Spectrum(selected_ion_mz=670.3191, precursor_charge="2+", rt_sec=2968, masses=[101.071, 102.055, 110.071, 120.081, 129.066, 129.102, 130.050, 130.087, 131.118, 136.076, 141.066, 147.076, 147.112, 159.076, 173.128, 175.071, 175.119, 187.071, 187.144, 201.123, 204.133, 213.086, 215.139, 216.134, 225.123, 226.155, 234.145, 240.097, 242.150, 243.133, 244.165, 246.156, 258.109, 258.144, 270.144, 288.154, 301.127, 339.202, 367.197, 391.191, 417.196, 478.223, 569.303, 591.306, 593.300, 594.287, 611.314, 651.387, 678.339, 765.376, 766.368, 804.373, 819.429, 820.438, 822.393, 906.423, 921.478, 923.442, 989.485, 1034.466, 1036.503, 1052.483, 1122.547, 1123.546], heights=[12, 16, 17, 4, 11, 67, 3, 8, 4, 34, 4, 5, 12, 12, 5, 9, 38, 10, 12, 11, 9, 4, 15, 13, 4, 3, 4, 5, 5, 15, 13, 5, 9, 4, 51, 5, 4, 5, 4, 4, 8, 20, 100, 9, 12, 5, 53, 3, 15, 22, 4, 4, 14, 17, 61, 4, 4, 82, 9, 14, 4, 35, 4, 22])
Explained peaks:
y1 +R: 175.12
y3 +TD: 391.19
y4 +S: 478.22
y5 +L: 591.31
y6 +S: 678.34
y7 +S: 765.38
y8 +G: 822.39
y9 +T: 923.44
y10 +E: 1052.48
b2 +SS: 175.07
b3 +L: 288.15
b4 +E: 417.20
y8-H2O: 804.37
y9-NH3: 906.42
y10-H2O: 1034.47
b3-H2O: 270.14
a2: 147.08
imm E: 102.06
Top candidate: SSLETGSSLSTDR (99%)
Chemical formula: C52H90N16O25 | Calculated monoisotopic mass: 1338.6263 Da | Bonds covered: 10 of 12 | Organism: Mus musculus | Precursor neutral mass: 1338.624 Da

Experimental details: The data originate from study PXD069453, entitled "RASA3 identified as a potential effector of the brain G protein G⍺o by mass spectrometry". Taxon: Mus musculus. Recorded for this sample: material: whole brain lysate immunoprecipitate; treatment: anti-Gαo IP, GTPγS; dose: 100 µM nucleotide; extract: gel plug in-gel tryptic digest. The digest was prepared with trypsin. The experiment used Q Exactive Plus as its mass spectrometer.